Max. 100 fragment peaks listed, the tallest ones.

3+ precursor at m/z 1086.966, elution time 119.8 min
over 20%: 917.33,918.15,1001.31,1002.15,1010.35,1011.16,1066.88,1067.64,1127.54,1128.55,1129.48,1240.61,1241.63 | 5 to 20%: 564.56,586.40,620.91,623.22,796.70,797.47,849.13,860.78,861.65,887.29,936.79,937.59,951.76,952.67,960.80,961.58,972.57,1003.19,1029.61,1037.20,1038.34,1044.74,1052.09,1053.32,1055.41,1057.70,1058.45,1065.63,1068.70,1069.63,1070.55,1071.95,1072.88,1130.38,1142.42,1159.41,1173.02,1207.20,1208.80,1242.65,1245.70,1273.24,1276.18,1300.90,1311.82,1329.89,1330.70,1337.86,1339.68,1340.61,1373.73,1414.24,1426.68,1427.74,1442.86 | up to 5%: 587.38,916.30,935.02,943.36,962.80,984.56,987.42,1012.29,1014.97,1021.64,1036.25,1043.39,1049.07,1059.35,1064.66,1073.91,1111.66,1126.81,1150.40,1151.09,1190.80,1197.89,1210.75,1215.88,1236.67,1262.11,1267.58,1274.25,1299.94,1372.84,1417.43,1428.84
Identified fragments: 586.40 y3 +PLK(tmt), 1127.54 y8, 564.56 y8(2+), 1240.61 y9 +I, 1339.68 y10 +V, 796.70 b10(2+), 860.78 b11(2+) +Q, 917.33 b12(2+) +L, 960.80 b13(2+) +S, 1010.35 b14(2+) +V, 1066.88 b15(2+) +I, 951.76 b13-18(2+), 1001.31 b14-18(2+), 1241.63 y9 M+1
Peptide: (tmt)-LK(tmt)PC(nem)PAGIIDQLSVIPNSNEPLK(tmt)
Conf.: 0.98
Share of listed intensity explained: 36%
Bonds covered: 7 of 22
Taxon: Mus musculus
Measured neutral mass: 3257.876 Da

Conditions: The sample is from Mus musculus. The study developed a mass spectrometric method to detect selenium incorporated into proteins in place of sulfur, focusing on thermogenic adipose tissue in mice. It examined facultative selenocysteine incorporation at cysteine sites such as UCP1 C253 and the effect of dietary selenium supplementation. Cleavage enzyme: trypsin. The instrument in this experiment was LTQ Orbitrap Velos; ions were fragmented by CID. Fragment tolerance: 0.5 m/z.